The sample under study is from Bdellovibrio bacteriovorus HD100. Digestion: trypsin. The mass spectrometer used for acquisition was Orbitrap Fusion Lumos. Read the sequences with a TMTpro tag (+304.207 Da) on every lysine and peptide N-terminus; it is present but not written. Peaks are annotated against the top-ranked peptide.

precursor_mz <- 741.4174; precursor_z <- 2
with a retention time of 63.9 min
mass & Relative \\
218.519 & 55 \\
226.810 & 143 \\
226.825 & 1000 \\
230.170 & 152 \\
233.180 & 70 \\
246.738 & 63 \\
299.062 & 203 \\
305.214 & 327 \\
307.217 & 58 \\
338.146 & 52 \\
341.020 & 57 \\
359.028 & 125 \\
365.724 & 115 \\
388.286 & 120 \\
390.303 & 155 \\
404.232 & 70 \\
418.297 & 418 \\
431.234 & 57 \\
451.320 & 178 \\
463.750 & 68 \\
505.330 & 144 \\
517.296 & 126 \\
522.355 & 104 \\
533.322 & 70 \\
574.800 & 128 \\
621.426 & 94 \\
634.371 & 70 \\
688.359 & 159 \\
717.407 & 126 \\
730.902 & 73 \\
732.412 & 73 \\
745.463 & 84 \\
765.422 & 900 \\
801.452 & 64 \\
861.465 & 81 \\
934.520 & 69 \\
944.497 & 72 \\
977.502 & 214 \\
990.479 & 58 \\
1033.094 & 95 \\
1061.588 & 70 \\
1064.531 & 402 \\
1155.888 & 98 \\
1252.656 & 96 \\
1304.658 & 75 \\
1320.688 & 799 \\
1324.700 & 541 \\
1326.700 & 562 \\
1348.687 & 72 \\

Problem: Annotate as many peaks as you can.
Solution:
305.214 → tag ion
390.303 → a1
404.232 → y3-NH3
418.297 → b1
505.330 → b2
717.407 → b4
732.412 → p-H2O++
765.422 → y7
861.465 → b6
944.497 → b7-H2O
977.502 → y9
1064.531 → y10

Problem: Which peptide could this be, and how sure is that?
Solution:
1. ISPDGSTVVFR - 99%